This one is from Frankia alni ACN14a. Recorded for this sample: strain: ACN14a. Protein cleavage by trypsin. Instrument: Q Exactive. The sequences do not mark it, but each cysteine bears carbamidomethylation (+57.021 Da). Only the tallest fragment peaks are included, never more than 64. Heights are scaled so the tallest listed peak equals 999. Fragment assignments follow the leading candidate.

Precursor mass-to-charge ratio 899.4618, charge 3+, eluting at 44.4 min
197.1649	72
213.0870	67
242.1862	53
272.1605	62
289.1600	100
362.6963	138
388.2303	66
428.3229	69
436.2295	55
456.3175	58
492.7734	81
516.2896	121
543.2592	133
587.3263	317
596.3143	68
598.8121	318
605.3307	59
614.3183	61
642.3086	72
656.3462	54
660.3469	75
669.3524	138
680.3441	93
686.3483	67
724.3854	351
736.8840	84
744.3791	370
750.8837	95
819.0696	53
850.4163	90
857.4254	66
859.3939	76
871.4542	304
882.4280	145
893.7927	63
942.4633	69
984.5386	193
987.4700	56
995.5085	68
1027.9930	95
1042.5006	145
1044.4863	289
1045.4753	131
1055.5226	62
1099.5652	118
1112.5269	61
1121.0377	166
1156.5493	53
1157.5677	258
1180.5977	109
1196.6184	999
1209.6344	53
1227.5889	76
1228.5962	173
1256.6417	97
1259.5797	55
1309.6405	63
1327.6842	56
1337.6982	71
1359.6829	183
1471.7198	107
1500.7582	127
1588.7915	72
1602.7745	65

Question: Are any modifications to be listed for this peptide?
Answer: Nope.

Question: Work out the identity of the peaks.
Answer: 289.1600: y3 | 388.2303: y4 | 516.2896: y5 | 587.3263: y6 | 724.3854: y7 | 362.6963: y7(2+) | 871.4542: y8 | 436.2295: y8(2+) | 984.5386: y9 | 492.7734: y9(2+) | 1099.5652: y10 | 1196.6184: y11 | 598.8121: y11(2+) | 1359.6829: y12 | 680.3441: y12(2+) | 744.3791: y13(2+) | 1588.7915: y14 | 942.4633: y17(2+) | 1027.9930: y19(2+) | 1121.0377: y20(2+) | 819.0696: y22(3+) | 242.1862: b2 | 456.3175: b4 | 1209.6344: b11 | 1337.6982: b12 | 669.3524: b12(2+) | 1500.7582: b13 | 750.8837: b13(2+) | 1055.5226: b18(2+) | 1112.5269: y20-NH3(2+) | 596.3143: b11-H2O(2+) | 660.3469: b12-H2O(2+) | 428.3229: a4 | 893.7927: precursor-NH3(3+) | 213.0870: internal-PD

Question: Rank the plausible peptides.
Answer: KITIWGNHSATQYPDIFHAQVGGR (99%)
Looks chimeric with: VPMGSAVIGQDPNGPGFR/2 at m/z 899.95, with 543.2592: b6 | 987.4700: y9 | 1044.4863: y10 | 1157.5677: y11 | 1256.6417: y12 | 1327.6842: y13 | 1602.7745: y16